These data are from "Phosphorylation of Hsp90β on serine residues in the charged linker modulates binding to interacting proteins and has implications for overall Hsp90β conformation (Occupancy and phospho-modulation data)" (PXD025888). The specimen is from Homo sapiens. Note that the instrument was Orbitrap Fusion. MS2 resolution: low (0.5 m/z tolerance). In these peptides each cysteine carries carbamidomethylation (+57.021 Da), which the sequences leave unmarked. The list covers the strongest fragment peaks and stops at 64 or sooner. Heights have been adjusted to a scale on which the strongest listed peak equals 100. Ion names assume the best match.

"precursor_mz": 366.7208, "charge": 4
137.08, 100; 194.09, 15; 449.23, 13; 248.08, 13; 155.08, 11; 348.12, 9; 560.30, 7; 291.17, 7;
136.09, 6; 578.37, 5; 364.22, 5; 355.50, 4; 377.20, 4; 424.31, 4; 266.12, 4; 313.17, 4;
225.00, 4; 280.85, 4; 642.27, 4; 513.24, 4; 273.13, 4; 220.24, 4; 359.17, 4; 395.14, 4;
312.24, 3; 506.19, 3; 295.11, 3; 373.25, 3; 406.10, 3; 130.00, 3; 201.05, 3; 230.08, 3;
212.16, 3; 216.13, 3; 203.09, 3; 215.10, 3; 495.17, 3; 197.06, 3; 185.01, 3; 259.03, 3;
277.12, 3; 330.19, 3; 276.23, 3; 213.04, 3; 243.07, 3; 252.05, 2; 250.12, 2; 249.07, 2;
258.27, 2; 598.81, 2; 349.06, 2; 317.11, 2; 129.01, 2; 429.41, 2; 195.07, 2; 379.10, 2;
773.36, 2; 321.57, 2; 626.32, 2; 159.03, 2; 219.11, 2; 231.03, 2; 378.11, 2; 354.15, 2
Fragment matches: 137.08 y1-H2O+; 155.08 y1+; 250.12 b2+; 291.17 y2+; 348.12 y3+; 379.10 b3+; 449.23 y4+; 560.30 y5-H2O+; 626.32 b5-H2O+; 773.36 b6+
Proposed peptides:
  LK(+8)EK(+8)EELETGK(+8)K(+8) | 99%
Chemical formula: C38[13C]24H110N8[15N]8O22
Error: -0.5 ppm
Explained intensity: 45%
Protein match: Eukaryotic translation initiation factor 5B (EIF5B, O60841)
Residues: 253-264
Species: Homo sapiens
Residues the ladder does not order: L1-K2, K4-E6, L7-E8